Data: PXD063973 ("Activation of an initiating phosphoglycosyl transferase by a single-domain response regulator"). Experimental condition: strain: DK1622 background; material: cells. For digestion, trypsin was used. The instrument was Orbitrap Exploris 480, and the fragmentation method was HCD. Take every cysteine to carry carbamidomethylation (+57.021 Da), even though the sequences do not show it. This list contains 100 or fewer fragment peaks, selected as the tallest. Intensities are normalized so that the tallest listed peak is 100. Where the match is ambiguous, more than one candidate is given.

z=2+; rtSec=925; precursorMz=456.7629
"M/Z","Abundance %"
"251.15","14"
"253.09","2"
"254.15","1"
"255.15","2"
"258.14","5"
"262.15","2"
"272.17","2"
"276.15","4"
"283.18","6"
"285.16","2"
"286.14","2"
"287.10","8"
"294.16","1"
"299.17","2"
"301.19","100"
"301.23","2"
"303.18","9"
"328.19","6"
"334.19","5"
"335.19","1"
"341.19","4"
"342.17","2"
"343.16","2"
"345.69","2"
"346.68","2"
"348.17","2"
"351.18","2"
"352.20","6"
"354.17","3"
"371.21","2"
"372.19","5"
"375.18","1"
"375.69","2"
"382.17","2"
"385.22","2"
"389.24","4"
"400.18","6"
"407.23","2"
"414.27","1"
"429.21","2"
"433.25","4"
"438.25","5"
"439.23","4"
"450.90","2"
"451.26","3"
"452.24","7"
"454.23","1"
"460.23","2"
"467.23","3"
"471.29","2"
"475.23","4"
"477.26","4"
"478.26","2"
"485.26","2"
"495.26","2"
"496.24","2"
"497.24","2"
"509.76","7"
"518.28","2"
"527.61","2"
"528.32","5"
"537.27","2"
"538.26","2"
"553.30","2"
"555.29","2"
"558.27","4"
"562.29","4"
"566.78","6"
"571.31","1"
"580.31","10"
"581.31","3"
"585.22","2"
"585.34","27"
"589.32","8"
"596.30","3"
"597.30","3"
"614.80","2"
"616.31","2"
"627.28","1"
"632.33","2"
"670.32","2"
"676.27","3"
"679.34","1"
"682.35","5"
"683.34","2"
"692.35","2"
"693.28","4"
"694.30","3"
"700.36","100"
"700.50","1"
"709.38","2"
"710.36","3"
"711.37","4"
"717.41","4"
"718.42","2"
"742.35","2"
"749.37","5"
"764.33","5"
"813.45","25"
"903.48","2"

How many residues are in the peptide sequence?
Number of residues: 10.

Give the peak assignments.
301.19 y3 +PGK, 414.27 y4 +L, 528.32 y6 +GG, 585.34 y7 +G, 700.36 y8 +D, 813.45 y9 +L, 407.23 y9^2, 328.19 b3 +VLD, 283.18 y3-H2O, 682.35 y8-H2O, 683.34 y8-NH3, 342.17 y8-NH3^2, 285.16 GGGL internal, 286.14 LDG internal, 287.10 DGGG internal, 343.16 LDGG internal

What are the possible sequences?
VLDGGGLPGK
Estimated probability: 99%

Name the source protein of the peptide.
DNA gyrase subunit B (gyrB, O33367), residues 409 to 418.

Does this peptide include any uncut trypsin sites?
None were missed.

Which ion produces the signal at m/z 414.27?
m/z: 414.27 | Ion: y4 | Description: the last 4 residues (LPGK), charge 1+